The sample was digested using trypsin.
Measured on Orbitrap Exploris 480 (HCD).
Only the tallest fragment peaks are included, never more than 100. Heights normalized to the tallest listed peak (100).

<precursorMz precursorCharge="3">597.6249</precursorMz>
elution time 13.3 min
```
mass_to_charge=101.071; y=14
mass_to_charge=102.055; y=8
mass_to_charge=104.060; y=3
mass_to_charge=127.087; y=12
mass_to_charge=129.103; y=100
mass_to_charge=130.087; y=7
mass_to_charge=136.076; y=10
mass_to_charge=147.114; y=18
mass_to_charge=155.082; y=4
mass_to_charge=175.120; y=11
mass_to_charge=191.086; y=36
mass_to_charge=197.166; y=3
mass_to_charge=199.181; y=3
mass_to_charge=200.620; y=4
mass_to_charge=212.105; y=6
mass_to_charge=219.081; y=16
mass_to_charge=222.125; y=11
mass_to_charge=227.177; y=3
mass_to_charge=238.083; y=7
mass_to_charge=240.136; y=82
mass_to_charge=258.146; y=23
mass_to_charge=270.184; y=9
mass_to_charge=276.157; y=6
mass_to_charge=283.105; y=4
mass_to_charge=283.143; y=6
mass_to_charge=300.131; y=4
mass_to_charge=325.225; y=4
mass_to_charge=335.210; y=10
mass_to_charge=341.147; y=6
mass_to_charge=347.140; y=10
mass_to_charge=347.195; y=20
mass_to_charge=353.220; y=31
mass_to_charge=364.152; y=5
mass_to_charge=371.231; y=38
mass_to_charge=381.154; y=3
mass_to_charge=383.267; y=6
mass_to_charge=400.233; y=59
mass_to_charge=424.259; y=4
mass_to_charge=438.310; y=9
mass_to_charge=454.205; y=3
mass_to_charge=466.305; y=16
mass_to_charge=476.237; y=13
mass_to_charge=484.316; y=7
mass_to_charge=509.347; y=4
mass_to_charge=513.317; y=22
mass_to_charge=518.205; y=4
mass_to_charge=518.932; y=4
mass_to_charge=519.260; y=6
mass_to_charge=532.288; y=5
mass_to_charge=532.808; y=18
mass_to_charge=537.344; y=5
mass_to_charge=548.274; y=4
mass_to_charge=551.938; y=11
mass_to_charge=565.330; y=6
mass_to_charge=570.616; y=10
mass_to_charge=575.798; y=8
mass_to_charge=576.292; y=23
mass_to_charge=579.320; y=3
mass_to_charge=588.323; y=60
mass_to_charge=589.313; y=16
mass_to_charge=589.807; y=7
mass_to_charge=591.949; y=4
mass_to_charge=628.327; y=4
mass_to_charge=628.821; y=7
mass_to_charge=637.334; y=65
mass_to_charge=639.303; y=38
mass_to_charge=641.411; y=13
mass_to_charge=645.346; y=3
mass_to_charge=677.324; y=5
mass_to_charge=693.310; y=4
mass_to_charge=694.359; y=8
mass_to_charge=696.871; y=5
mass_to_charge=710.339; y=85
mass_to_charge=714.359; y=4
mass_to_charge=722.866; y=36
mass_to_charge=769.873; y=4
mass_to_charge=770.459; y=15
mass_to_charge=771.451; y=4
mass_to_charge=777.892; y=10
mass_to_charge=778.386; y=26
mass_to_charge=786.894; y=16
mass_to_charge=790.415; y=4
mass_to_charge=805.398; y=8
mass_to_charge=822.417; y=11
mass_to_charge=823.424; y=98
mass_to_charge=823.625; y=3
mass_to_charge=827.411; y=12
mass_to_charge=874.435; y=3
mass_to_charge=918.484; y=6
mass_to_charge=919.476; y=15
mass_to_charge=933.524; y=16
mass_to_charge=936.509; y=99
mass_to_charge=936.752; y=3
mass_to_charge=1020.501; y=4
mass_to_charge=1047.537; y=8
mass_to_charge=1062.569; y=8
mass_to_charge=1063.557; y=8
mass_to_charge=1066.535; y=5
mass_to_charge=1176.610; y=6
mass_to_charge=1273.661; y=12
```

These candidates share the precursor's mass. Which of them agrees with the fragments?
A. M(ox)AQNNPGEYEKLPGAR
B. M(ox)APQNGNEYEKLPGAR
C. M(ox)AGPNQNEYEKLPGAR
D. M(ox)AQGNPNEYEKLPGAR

Selected: D, M(ox)AQGNPNEYEKLPGAR. Matched b and y fragment ions: 13 for A, 12 for B, 12 for C and 18 for D.

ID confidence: almost certain
Peak labels:
| m/z | ion |
|---|---|
| 637.334 | y11^2 |
| 400.233 | y4 |
| 191.086 | a2 |
| 722.866 | y13^2 |
| 778.386 | y14-17^2 |
| 576.292 | precursor-64^3 |
| 513.317 | y5 |
| 786.894 | y14^2 |
| 219.081 | b2 |
| 933.524 | y8 |
| 770.459 | y7 |
| 101.071 | Q immonium |
| 641.411 | y6 |
| 1273.661 | y11 |
| 175.120 | y1 |
| 822.417 | y15^2 |
| 136.076 | Y immonium |
| 777.892 | y14-18^2 |
| 347.140 | b3 |
| 694.359 | y12^2 |
| 1062.569 | y9 |
| 102.055 | E immonium |
| 628.821 | y11-17^2 |
| 341.147 | internal PNE |
| 1176.610 | y10 |
| 283.143 | b3-64 |
| 518.205 | b5 |
| 300.131 | internal QGN |
| 628.327 | y11-18^2 |
| 591.949 | precursor-17^3 |
| 200.620 | y4^2 |
| 714.359 | y13-17^2 |
| 155.082 | b2-64 |
| 454.205 | b5-64 |
Likely co-fragmented peptide: EKLLAYEAEK, charge 2, m/z 597.33; its peaks: y1 147.114, b2 258.146, y2 276.157, y3 347.195, b3 371.231, y4 476.237, b4 484.316, y5 639.303, y6 710.339, y7 823.424, y8 936.509, b9 1047.537